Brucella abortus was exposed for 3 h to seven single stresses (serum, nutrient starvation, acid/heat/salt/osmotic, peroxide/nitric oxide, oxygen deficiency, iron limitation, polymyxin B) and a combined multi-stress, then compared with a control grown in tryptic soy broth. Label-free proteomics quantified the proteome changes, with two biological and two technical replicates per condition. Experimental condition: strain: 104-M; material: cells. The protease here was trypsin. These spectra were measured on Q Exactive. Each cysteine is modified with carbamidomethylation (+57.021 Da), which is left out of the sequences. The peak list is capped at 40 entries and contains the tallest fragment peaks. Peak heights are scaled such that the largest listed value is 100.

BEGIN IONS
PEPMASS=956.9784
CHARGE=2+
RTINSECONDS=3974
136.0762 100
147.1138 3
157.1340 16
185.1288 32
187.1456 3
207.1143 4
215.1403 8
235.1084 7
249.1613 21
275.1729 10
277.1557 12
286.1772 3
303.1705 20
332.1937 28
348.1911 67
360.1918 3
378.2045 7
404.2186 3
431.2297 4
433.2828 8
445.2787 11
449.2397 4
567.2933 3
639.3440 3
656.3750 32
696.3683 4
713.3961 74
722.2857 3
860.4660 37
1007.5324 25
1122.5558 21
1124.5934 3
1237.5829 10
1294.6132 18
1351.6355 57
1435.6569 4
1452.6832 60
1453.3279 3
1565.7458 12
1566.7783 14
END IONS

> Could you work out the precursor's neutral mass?
From (m/z − 1.00728) × 2 we get 1911.942 Da.

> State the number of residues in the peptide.
19 residues.

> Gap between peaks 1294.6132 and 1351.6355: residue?
Delta = 57.0223; match: glycine (G) (residue mass 57.0215).

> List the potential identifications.
* IAYLTGGDDFFGPNLGGAK, 99%

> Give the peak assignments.
immonium Y (136.0762), y(8) (713.3961), b(3) (348.1911), y(15) (1452.6832), y(14) (1351.6355), y(9) (860.4660), b(2) (185.1288), y(7) (656.3750), y(4) (332.1937), y(10) (1007.5324), y(11) (1122.5558), YL-CO internal (249.1613), y(13) (1294.6132), a(2) (157.1340), y(16) (1565.7458), YL internal (277.1557), y(5) (445.2787), y(12) (1237.5829), y(3) (275.1729), LT internal (215.1403), YLT internal (378.2045), AY internal (235.1084), y(8)-NH3 (696.3683), AYLT internal (449.2397), y(15)-NH3 (1435.6569), AY-CO internal (207.1143), y(7)-NH3 (639.3440), YLT-H2O internal (360.1918), LT-CO internal (187.1456), y(1) (147.1138)